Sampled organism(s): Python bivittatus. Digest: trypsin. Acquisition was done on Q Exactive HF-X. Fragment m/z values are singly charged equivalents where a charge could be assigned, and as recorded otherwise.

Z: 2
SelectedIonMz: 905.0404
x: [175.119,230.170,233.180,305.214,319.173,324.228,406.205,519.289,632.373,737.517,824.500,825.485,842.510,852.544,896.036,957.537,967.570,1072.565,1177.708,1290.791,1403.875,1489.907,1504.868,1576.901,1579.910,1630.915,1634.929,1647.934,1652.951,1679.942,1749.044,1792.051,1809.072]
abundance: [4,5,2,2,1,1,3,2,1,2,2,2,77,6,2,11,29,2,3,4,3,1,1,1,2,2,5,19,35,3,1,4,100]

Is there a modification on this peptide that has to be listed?
Yes. To be listed: a TMTpro tag on the N-terminus and a TMTpro tag on K1.

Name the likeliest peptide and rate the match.
* [TMTpro]-K[TMTpro]DDPLLLSSGR (confidence 0.99)

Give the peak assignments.
175.119 [y1] | 305.214 [cleaved tag] | 319.173 [y3] | 324.228 [internal-PLL] | 406.205 [y4] | 519.289 [y5] | 632.373 [y6] | 737.517 [b1] | 824.500 [y8-H2O] | 825.485 [y8-NH3] | 842.510 [y8] | 852.544 [b2] | 896.036 [prec-H2O(2+)] | 957.537 [y9] | 967.570 [b3] | 1072.565 [y10] | 1177.708 [b5] | 1290.791 [b6] | 1403.875 [b7] | 1809.072 [prec]

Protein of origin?
Protein-L-isoaspartate O-methyltransferase (PCMT1, A0A9F3W1N5), residues 189 to 199.

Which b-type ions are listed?
b1, b2, b3, b5, b6 and b7.

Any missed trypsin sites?
The count is 1, after K1.